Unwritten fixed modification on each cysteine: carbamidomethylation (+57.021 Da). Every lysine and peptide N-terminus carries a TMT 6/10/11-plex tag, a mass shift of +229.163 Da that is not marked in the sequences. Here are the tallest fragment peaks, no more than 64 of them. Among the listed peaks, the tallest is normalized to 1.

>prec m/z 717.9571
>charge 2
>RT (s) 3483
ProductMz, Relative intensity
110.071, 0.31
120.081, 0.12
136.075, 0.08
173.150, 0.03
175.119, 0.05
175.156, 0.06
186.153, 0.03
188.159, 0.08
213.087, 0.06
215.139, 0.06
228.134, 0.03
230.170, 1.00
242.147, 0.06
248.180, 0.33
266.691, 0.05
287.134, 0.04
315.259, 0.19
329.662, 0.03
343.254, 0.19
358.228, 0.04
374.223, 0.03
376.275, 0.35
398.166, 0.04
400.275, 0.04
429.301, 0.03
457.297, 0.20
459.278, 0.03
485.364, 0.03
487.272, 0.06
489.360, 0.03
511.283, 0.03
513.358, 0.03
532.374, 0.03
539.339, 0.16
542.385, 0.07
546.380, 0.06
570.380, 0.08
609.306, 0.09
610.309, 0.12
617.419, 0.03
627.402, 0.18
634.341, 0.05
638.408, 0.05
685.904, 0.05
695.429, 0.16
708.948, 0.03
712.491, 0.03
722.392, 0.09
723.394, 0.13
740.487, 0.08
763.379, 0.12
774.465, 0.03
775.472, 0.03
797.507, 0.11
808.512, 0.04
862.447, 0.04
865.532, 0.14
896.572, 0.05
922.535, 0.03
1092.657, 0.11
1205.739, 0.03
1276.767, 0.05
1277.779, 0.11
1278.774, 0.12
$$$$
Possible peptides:
- INLGIGVYK [very high, 99%]
Modified residues: only the fixed ones
Theoretical neutral mass: 1433.9012 Da
Cleavages seen: 8 of 8
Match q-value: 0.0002
Neutral mass: 1433.900 Da
Stretches of unproven order: none
Fragment annotation:
136.075 imm. Y
228.134 int GIG
230.170 intact tag
315.259 a1
343.254 b1
376.275 y1
429.301 a2
457.297 b2
539.339 y2
542.385 a3
570.380 b3
627.402 b4
638.408 y3
695.429 y4
708.948 precursor-H2O^2+
712.491 a5
740.487 b5
797.507 b6
808.512 y5
865.532 y6
896.572 b7
1092.657 y8

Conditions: Protease for the digest: trypsin.